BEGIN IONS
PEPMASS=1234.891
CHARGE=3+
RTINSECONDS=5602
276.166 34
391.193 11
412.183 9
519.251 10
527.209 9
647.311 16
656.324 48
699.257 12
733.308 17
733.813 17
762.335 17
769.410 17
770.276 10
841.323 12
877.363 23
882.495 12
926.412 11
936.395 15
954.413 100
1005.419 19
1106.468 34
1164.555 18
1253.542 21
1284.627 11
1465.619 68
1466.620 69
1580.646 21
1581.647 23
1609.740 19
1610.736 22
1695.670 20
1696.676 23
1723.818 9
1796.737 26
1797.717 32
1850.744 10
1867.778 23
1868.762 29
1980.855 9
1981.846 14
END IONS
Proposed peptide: APGEQDGDALPLGSSVDILATDDPDFTQDDQQDTR
Conf.: 99%
Lower-ranked matches: none
Elemental formula: C153H236N42O65 | Matched intensity: 79% | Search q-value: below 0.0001 | Source protein: DNA replication licensing factor MCM3 (Mcm3, P25206) | Taxon: Mus musculus
Fragment annotation: 954.413 (b10), 1466.620 (y12 M+1), 1465.619 (y12), 1106.468 (y9), 276.166 (y2), 1796.737 (y15), 1581.647 (y13 M+1), 877.363 (y7), 1696.676 (y14 M+1), 1867.778 (y16), 1610.736 (y30++), 1580.646 (y13), 1253.542 (y10), 1695.670 (y14), 1609.740 (b17), 1005.419 (y8), 1164.555 (b12), 733.813 (y12++ M+1), 762.335 (y6), 733.308 (y12++), 647.311 (y5), 936.395 (b10-H2O), 1981.846 (y17 M+1), 841.323 (b9), 391.193 (y3), 519.251 (y4), 1850.744 (y16-NH3), 412.183 (PGEQ internal), 1980.855 (y17), 527.209 (PGEQD internal)

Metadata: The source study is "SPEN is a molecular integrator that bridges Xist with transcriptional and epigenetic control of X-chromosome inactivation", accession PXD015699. Sample species: Mus musculus. The sample: material: nuclear extract; extract: GFP-trap immunoprecipitate. The digestion used trypsin. Mass spectrometer Q Exactive HF-X, fragmentation HCD.